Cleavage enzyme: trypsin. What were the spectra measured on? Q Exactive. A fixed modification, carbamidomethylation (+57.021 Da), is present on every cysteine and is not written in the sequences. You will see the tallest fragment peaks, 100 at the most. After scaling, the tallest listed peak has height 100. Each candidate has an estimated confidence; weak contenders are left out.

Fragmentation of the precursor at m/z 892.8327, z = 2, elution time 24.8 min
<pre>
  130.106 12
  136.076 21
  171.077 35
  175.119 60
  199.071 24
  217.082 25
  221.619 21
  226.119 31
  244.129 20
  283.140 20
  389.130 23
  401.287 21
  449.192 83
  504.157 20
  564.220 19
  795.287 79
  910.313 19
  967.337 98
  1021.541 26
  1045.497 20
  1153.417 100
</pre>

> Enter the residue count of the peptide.
Length: 15 residues.

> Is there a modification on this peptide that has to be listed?
Yes, report deamidation on N1.

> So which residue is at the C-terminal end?
The residue is arginine (R).

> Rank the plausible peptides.
N(+0.98)TDGDKWGDACDNCR
P(correct): 95%

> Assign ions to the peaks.
  175.119 y1
  199.071 b2-H2O
  217.082 b2
  244.129 int DK
  389.130 b4
  449.192 y3
  504.157 b5
  564.220 y4
  795.287 y6
  910.313 y7
  967.337 y8
  1153.417 y9

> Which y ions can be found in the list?
y1, y3, y4, y6, y7, y8 and y9.

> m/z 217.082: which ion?
m/z 217.082, ion b2, the first 2 residues (NT), charge 1+.

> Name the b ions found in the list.
b2, b4 and b5.

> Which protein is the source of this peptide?
Cartilage oligomeric matrix protein (COMP, F6U3D3), residues 342 to 356.